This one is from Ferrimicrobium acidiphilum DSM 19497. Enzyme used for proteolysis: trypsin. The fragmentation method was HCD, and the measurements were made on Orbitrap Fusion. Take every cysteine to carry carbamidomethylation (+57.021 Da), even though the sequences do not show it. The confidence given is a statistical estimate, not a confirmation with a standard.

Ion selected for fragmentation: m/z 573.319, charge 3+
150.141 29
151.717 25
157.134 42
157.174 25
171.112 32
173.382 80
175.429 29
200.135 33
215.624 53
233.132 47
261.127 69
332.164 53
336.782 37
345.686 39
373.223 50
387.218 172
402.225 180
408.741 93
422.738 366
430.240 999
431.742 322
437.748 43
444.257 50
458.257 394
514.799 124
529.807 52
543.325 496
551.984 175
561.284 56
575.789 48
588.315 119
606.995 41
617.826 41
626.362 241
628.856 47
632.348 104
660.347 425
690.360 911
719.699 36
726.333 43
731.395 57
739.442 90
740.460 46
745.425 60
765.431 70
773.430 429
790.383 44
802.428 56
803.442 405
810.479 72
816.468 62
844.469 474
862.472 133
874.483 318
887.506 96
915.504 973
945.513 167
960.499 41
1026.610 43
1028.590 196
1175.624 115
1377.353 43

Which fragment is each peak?
y4++	215.624
int. IM[+15.9949]-CO	233.132
int. IM[+15.9949]	261.127
int. AIM[+15.9949]	332.164
y6++	345.686
b7++	387.218
y7++	402.225
b8++	422.738
y4	430.240
y8++	437.748
b9++	458.257
b10++	514.799
y10++	529.807
y5	543.325
precursor-CH4SO+++	551.984
b5	561.284
b11++	588.315
y6-CH4SO	626.362
a6	632.348
b6	660.347
y6	690.360
y7-CH4SO	739.442
b7	773.430
y7	803.442
y8-CH4SO	810.479
a8	816.468
b8	844.469
y8	874.483
a9	887.506
b9	915.504
y9	945.513
b10	1028.590
b11	1175.624

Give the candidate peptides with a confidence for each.
YRPSGVLAAIM[+15.9949]LPSAR, probability 99%